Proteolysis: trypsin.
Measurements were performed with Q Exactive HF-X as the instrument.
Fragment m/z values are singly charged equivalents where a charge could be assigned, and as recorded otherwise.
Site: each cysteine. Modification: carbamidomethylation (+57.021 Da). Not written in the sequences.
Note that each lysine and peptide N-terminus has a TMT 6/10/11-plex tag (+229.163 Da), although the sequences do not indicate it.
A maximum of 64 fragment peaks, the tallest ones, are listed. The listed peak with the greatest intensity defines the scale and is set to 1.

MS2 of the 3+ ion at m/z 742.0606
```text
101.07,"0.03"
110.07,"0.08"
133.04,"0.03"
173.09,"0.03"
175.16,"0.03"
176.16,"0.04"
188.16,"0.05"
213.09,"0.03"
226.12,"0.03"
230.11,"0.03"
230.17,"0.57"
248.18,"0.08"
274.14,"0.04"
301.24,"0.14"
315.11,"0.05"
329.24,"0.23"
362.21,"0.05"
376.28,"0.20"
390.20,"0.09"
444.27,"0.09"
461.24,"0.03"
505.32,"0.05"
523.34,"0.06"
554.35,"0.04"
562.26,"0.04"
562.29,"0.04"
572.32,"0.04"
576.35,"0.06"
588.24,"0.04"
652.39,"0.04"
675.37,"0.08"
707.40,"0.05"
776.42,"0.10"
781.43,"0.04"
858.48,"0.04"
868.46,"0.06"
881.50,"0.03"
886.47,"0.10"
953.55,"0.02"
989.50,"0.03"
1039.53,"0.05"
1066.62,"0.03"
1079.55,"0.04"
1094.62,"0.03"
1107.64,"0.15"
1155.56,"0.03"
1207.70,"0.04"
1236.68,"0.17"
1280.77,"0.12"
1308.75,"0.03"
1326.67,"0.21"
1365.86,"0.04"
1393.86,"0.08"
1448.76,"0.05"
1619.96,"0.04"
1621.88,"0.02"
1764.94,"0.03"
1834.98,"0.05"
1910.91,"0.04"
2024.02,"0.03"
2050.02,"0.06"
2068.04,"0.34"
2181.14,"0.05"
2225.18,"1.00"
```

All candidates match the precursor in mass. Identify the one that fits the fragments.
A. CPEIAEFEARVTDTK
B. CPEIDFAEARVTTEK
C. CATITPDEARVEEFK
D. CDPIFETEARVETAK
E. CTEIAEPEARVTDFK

Answer: C, CATITPDEARVEEFK. The number of matched b and y ions is 3 for A, 4 for B, 13 for C, 3 for D and 4 for E.

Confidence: 99%
Explained peaks:
230.17 → cleaved tag
1326.67 → b10-H2O
376.28 → y1
1236.68 → y8
1107.64 → y7
776.42 → b5
390.20 → b1
675.37 → b4
523.34 → y2
362.21 → a1
1448.76 → y10
1834.98 → y14
781.43 → y4
652.39 → y3
562.29 → b3
461.24 → b2
133.04 → C(cam) immonium